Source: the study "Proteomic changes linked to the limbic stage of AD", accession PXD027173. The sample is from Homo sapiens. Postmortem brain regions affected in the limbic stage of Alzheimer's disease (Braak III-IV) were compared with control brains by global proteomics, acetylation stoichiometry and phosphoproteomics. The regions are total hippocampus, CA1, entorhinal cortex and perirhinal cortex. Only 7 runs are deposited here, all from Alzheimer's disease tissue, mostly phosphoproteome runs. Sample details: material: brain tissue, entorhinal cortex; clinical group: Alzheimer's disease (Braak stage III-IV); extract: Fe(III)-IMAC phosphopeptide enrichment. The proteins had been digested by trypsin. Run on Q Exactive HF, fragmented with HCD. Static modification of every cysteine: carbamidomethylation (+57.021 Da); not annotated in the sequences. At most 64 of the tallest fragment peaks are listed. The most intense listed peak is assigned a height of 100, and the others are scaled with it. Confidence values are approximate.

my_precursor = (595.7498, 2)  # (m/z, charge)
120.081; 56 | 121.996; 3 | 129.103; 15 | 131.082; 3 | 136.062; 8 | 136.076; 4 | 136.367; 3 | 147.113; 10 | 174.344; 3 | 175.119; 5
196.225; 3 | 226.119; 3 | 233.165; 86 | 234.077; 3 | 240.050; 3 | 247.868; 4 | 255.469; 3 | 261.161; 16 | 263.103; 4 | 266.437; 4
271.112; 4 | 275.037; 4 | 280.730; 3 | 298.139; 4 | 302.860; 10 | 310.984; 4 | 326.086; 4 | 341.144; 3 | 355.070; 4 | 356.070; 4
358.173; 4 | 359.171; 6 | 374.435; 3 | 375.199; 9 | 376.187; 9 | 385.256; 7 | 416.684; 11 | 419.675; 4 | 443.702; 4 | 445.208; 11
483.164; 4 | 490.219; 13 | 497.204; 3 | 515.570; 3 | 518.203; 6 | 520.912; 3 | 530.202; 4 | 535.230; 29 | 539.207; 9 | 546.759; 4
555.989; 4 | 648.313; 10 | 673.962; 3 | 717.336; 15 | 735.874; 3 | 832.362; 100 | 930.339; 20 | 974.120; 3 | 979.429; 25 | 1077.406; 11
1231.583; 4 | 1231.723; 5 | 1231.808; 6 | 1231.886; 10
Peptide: LFDS(+79.97)ICNNK
Confidence: 0.99
Modifications: phosphorylation on S4; Formula: C47H76N13O19PS; Precursor error: +1.0 ppm; Matched intensity: 74%; Stretches of unproven order: none
Annotated peaks:
147.113 y1
375.199 y3
535.230 y4
648.313 y5
1077.406 y8
539.207 y8++
261.161 b2
376.187 b3
930.339 b7
129.103 y1-H2O
518.203 y4-NH3
717.336 y6-H3PO4
359.171 y6-H3PO4++
416.684 y7-H3PO4++
979.429 y8-H3PO4
490.219 y8-H3PO4++
530.202 y8-H2O++
358.173 b3-H2O
445.208 b4-H3PO4
832.362 b7-H3PO4
233.165 a2
546.759 parent-H3PO4++
263.103 internal FD
120.081 immonium F